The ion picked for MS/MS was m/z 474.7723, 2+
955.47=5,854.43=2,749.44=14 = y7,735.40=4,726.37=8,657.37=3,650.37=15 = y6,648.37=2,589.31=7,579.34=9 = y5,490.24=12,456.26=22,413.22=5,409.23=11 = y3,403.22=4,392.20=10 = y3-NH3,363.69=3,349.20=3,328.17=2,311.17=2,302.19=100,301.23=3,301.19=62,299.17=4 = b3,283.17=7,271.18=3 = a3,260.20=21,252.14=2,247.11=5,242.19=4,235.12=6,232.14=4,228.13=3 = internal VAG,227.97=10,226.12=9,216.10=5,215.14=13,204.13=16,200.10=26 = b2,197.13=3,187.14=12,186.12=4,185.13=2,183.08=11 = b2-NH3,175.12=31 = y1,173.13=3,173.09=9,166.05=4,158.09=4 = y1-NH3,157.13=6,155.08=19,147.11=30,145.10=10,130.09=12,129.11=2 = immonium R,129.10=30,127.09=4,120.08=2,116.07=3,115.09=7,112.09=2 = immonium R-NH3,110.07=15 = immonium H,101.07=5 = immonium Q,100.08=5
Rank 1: AQVAGLPHR (0.99)
Chemical formula: C41H69N15O11 | Mass error: -0.1 ppm | Share of listed intensity explained: 24% | Backbone bonds with an ion: 5 of 8 | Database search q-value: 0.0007 | Protein match: Intron Large complex component GCFC2 (GCFC2, P16383) | Protein positions: 52-60 | Taxon: Homo sapiens | Precursor neutral mass: 947.530 Da | Residues the ladder does not order: A1-Q2, G5-L6, P7-H8

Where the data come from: The sample is from Homo sapiens. Experimental condition: strain: HEK293T; material: whole-cell lysate; extract: none (whole-cell digest); pool: Control-PEROXO and HA-PEROXO cells combined, high pH fractionated. Proteins were proteolysed with trypsin. Data acquired on Q Exactive HF-X.